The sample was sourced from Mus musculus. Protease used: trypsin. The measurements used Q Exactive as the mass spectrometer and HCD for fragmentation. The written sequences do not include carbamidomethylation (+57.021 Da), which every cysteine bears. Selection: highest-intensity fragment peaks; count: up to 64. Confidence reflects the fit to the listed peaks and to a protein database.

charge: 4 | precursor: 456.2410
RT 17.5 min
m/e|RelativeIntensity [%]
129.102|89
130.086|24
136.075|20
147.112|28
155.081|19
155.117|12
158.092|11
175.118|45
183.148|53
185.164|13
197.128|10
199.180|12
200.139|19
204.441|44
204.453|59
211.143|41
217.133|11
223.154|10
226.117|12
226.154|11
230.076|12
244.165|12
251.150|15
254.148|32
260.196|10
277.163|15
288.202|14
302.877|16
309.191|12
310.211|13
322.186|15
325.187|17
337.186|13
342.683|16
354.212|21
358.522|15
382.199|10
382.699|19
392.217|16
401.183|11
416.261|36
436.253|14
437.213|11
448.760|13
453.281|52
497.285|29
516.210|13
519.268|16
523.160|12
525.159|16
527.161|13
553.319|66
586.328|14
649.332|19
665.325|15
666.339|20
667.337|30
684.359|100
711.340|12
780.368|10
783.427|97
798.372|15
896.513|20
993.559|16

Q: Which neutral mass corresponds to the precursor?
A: Using (m/z − 1.00728) × 4, the mass is 1820.935 Da.

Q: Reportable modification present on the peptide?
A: Yes, as follows: oxidation on M6.

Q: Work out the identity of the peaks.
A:
155.081 internal PG
158.092 y(1)-NH3
175.118 y(1)
183.148 internal PL-CO
200.139 b(2)
211.143 internal PL
226.117 internal APG
230.076 internal DN
254.148 internal PGV
277.163 y(4) 2+
288.202 y(2)
310.211 internal PLV
325.187 internal NPL
337.186 b(4)-NH3
342.683 y(5) 2+
354.212 b(4)
392.217 y(6) 2+
401.183 internal PGVM[Oxidation]
416.261 y(3)
436.253 b(5)-NH3
448.760 y(7) 2+
453.281 b(5)
497.285 y(8) 2+
516.210 internal PGVM[Oxidation]D
553.319 y(4)
667.337 y(5)-NH3
684.359 y(5)
783.427 y(6)
896.513 y(7)
993.559 y(8)

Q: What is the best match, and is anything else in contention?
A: KAPGVM[Oxidation]DNPLVMHQLR
Estimated confidence: 99%

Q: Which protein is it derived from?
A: Myosin-6 (Myh6, Q02566), residues 681 to 696.